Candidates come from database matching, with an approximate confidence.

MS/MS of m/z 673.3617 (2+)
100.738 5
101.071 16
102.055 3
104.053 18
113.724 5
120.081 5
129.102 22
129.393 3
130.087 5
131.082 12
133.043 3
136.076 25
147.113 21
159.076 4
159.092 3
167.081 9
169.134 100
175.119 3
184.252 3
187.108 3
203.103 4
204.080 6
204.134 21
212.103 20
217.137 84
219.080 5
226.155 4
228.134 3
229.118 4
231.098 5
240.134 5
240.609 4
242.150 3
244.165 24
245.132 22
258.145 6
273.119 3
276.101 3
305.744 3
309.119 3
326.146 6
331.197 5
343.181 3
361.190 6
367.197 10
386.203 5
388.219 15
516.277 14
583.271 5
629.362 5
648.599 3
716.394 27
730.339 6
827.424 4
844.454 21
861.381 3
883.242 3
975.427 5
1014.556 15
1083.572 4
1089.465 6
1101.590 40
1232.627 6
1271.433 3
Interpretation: IMSGLQSLQGSPK - 99%
PTMs: none
Precursor mass error: +1.3 ppm
Bond coverage: 11 of 12
Order not fixed by the main ion series: G4-L5
Peak annotations: 101.071 imm(Q), 104.053 imm(M), 129.102 y1-H2O, 130.087 y1-NH3, 147.113 y1, 217.137 a2, 219.080 internal-MS, 226.155 y2-H2O, 240.134 internal-SGL-H2O, 242.150 internal-LQ, 244.165 y2, 245.132 b2, 258.145 internal-SGL, 273.119 internal-QGS, 276.101 internal-MSG, 331.197 y3, 386.203 internal-SGLQ, 388.219 y4, 516.277 y5, 629.362 y6, 716.394 y7, 827.424 y8-NH3, 844.454 y8, 1014.556 y10, 1083.572 y11-H2O, 1101.590 y11, 1232.627 y12
Probably co-isolated: SAPNNMFSEYGK, charge 2, m/z 672.80; its peaks: 159.076 b2, 204.134 y2, 367.197 y3, 583.271 y5, 730.339 y6, 861.381 y7, 975.427 y8, 1089.465 y9

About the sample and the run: Protease: trypsin. Spectra from Q Exactive.